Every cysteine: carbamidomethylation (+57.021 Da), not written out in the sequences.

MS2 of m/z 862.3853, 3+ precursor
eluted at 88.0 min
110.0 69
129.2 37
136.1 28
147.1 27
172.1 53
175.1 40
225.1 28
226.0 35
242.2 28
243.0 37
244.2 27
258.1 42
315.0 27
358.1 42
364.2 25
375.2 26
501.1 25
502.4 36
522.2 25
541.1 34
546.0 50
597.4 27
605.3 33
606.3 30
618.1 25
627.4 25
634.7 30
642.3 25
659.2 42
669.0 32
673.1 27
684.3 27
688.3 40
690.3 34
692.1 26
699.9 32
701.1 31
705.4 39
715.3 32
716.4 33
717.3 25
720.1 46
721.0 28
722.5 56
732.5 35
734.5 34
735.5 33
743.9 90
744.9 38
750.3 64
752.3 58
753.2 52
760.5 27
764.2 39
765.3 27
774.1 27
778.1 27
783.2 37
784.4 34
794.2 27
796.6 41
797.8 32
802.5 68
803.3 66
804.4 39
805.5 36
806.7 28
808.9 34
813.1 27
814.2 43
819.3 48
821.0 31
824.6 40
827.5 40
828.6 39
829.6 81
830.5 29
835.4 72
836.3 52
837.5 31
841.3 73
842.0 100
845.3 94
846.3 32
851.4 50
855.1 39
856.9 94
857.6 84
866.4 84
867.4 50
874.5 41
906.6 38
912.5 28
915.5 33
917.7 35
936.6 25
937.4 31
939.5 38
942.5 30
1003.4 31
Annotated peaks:
mz,ion
866.4,y7
110.0,immonium H
752.3,y6
172.1,b2
867.4,y7+i
659.2,y11^2
358.1,b4
175.1,y1
243.0,b3
605.3,y5
1003.4,y8
634.7,b11^2
225.1,b3-H2O
692.1,b12^2
501.1,b5-NH3
Interpretation: NGADCPCHQLDNLSHNFLIM(+15.99)GR (very high, 99%)
Elemental formula: C106H165N35O35S3; Error: -1.1 ppm; Share of listed intensity explained: 16%; Taxon: Mus musculus

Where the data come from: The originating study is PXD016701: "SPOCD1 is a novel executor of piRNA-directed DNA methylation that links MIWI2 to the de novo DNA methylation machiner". Sample origin: Mus musculus. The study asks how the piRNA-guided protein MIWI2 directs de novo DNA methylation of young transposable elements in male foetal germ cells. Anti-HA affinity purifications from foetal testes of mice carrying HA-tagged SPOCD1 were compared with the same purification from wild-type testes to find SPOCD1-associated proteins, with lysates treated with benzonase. Sample details: material: foetal testis; time: embryonic day 16.5; genotype: Spocd1 HA-tagged (Spocd1HA/+); treatment: benzonase; extract: anti-HA immunoprecipitation. Protease for the digest: trypsin. Instrument used: Orbitrap Fusion Lumos. Fragmentation used: HCD. Fragment tolerance: 0.5 m/z.